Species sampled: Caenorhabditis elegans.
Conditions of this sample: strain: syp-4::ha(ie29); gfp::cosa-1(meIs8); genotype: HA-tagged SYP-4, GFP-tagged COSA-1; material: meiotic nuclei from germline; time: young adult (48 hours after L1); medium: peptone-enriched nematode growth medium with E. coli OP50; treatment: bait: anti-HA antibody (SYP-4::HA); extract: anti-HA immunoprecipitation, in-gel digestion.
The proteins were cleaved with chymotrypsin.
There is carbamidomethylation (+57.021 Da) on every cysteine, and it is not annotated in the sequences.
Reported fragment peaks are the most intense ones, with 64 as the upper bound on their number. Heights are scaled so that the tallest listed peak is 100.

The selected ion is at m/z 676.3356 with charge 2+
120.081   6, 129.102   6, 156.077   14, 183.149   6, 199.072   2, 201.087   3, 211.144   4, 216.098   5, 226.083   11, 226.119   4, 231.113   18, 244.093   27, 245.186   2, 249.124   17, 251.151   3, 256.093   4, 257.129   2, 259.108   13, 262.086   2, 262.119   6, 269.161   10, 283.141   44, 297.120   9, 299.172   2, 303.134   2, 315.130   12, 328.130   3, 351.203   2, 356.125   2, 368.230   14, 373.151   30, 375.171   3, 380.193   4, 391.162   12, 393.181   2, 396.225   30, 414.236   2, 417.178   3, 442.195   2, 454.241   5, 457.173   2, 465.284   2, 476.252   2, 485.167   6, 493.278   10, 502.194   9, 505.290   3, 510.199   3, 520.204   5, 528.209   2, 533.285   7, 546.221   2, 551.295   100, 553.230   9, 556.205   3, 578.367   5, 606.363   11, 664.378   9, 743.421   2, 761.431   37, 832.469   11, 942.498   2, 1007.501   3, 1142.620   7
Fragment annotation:
156.077: y1
269.161: y2
454.241: y4
551.295: y5
664.378: y6
761.431: y7
832.469: y8
391.162: b3
520.204: b4
251.151: y2-18
380.193: y3-17
259.108: b2-18
373.151: b3-18
502.194: b4-18
249.124: a2
183.149: internal-PL-28
201.087: internal-EA
211.144: internal-PL
216.098: internal-NE-28
226.083: internal-NE-18
244.093: internal-NE
262.119: internal-FN
283.141: internal-PGQ
297.120: internal-NEA-18
299.172: internal-GQI
315.130: internal-NEA
396.225: internal-LPGQ
493.278: internal-PLPGQ
606.363: internal-PLPGQI
120.081: immonium F
Likeliest peptide: EFNEAPLPGQIH (very high)
PTMs: none
Precursor mass error: -0.1 ppm
Matched intensity: 77%
Bonds covered: 8 of 11
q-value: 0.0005
Protein: RNA helicase (ddx-17, Q9XUW5)
Location: 131-142
Taxon: Caenorhabditis elegans
Residues whose order the peaks leave open: E1-N3, G9-Q10